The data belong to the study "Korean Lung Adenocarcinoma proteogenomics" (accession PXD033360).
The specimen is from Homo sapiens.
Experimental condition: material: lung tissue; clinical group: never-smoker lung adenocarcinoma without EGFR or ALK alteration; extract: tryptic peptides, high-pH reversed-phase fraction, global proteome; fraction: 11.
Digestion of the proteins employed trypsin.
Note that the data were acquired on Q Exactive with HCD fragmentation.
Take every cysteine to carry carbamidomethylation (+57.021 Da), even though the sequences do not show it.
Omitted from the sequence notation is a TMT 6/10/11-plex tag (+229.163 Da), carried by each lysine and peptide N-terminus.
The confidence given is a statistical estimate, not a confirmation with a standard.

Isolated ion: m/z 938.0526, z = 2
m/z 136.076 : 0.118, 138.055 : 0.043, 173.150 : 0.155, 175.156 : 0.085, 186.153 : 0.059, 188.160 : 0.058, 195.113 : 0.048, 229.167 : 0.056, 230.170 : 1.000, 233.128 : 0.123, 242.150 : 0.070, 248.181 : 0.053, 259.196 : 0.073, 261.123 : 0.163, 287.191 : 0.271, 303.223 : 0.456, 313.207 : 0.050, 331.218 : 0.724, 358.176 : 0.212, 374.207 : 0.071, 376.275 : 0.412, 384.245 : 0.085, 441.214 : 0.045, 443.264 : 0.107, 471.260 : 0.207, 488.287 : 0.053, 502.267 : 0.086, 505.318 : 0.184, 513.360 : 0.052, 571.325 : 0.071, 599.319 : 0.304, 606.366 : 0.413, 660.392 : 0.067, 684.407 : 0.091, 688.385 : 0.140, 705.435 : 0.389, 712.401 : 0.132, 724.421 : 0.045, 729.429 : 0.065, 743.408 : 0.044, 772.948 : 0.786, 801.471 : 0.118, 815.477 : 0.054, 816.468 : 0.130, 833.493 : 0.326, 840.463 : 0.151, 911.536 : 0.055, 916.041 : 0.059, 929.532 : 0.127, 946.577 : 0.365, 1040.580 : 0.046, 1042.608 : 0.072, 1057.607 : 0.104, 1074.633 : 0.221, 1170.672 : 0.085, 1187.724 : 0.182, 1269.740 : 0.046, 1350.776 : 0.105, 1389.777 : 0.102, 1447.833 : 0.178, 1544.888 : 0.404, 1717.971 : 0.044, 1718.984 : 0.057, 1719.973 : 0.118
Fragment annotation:
| m/z | ion |
|---|---|
| 376.275 | y1 +K |
| 505.318 | y2 +E |
| 606.366 | y3 +T |
| 705.435 | y4 +V |
| 833.493 | y5 +Q |
| 946.577 | y6 +L |
| 1074.633 | y7 +Q |
| 1187.724 | y8 +L |
| 1350.776 | y9 +Y |
| 1447.833 | y10 +P |
| 724.421 | y10++ |
| 1544.888 | y11 +P |
| 772.948 | y11++ |
| 331.218 | b1 +T |
| 688.385 | b4 +PPY |
| 801.471 | b5 +L |
| 929.532 | b6 +Q |
| 1042.608 | b7 +L |
| 1170.672 | b8 +Q |
| 1269.740 | b9 +V |
| 488.287 | y2-NH3 |
| 815.477 | y5-H2O |
| 816.468 | y5-NH3 |
| 1057.607 | y7-NH3 |
| 303.223 | a1 |
| 660.392 | a4 |
| 195.113 | int PP |
| 233.128 | int PY-CO |
| 242.150 | int LQ |
| 261.123 | int PY |
| 358.176 | int PPY |
| 374.207 | int PYL |
| 471.260 | int PPYL |
| 502.267 | int PYLQ |
| 599.319 | int PPYLQ |
| 712.401 | int PPYLQL |
| 743.408 | int PYLQLQ |
| 136.076 | imm. Y |
| 230.170 | whole tag |
Best candidate: TPPYLQLQVTEK (0.99)
Modifications: only the fixed ones | Precursor mass error: -0.7 ppm | Matched intensity: 81% | Bonds covered: 11 of 11 | Species: Homo sapiens | Measured neutral mass: 1874.091 Da